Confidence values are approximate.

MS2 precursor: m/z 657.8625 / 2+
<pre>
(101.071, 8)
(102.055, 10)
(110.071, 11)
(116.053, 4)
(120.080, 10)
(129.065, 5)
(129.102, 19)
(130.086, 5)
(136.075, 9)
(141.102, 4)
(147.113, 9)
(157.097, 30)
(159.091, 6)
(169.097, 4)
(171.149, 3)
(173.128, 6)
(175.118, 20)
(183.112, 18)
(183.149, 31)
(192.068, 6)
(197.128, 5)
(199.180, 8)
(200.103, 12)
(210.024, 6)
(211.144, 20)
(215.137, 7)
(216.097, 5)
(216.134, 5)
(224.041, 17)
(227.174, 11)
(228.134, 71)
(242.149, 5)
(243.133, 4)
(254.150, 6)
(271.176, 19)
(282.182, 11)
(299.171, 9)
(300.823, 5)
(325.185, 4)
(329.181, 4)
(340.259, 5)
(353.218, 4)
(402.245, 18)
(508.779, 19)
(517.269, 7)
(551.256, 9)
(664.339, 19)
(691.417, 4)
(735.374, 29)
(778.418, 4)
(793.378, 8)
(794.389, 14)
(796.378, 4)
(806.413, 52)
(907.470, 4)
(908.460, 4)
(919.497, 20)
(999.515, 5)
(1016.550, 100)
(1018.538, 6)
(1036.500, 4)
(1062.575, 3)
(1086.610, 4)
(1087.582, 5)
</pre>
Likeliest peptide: VGAAPLAAFDQVR (confidence 0.99)
PTMs: none
Elemental formula: C59H95N17O17
Precursor error: +1.0 ppm
Bonds covered: 10 of 12
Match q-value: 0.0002
Precursor neutral mass: 1313.710 Da
Explained peaks:
Imm-Q: 101.071
Imm-F: 120.080
internal-GA: 129.065
a2: 129.102
internal-AP-28: 141.102
b2: 157.097
internal-AP: 169.097
y1: 175.118
internal-PL-28: 183.149
internal-GAA: 200.103
internal-PL: 211.144
b3: 228.134
a4: 271.176
internal-APL: 282.182
b4: 299.171
internal-AAPL: 353.218
y3: 402.245
y9^2: 508.779
y4: 517.269
y5: 664.339
y6: 735.374
y7: 806.413
y8: 919.497
y9-17: 999.515
y9: 1016.550
y10: 1087.582

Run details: Proteolysis was carried out with trypsin. Mass spectrometer: Q Exactive HF.